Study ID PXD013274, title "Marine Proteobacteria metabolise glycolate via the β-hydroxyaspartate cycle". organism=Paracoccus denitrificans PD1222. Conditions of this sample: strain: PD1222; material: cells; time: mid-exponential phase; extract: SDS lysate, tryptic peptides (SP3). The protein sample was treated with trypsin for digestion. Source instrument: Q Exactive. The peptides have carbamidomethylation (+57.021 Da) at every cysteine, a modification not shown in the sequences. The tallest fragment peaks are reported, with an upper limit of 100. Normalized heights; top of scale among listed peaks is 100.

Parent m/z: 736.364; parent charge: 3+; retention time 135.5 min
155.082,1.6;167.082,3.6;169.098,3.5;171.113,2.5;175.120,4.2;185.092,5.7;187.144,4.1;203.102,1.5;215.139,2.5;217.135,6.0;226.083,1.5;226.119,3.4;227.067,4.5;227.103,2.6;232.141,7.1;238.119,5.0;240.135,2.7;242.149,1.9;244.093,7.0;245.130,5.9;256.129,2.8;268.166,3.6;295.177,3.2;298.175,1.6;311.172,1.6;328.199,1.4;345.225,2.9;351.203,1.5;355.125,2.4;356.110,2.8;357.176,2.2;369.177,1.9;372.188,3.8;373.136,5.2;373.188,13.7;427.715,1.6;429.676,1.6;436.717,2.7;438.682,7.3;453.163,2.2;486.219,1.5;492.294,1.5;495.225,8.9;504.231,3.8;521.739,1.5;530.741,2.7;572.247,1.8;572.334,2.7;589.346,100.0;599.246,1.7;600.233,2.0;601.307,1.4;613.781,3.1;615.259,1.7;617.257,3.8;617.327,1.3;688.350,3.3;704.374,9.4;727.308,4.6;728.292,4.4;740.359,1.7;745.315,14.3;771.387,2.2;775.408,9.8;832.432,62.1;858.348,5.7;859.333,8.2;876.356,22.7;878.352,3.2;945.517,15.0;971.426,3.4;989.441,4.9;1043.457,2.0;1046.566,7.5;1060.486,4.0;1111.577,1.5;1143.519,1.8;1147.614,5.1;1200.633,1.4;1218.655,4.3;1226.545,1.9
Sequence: QDEPFQMLATTLGADPFIGR, 99%
Monoisotopic mass: 2206.0729 Da
Protein match: Large ribosomal subunit assembly factor BipA (bipA, A1B997)
Location: 201-220
Taxon: Paracoccus denitrificans
Observed mass: 2206.070 Da
Labelled peaks: internal LG (171.113); y1 (175.120); internal TT-18 (185.092); internal TL-28 (187.144); internal TT (203.102); internal TL (215.139); internal PF-28 (217.135); b2-18 (226.083); b2-17 (227.067); internal EP (227.103); y2 (232.141); internal LGA (242.149); b2 (244.093); internal PF (245.130); y5(2+) (295.177); y3-17 (328.199); y3 (345.225); b3-18 (355.125); b3-17 (356.110); internal LGAD (357.176); b3 (373.136); internal PFQ (373.188); b4-17 (453.163); y4 (492.294); internal PFQM (504.231); y5 (589.346); b5-18 (599.246); b5-17 (600.233); b5 (617.257); internal PFQMLA (688.350); y6 (704.374); b6-18 (727.308); b6-17 (728.292); b6 (745.315); y7 (775.408); y8 (832.432); b7-18 (858.348); b7-17 (859.333); b7 (876.356); y9 (945.517); b8-18 (971.426); b8 (989.441); b9-17 (1043.457); y10 (1046.566); b9 (1060.486); b10-18 (1143.519); y11 (1147.614); y12-18 (1200.633); y12 (1218.655)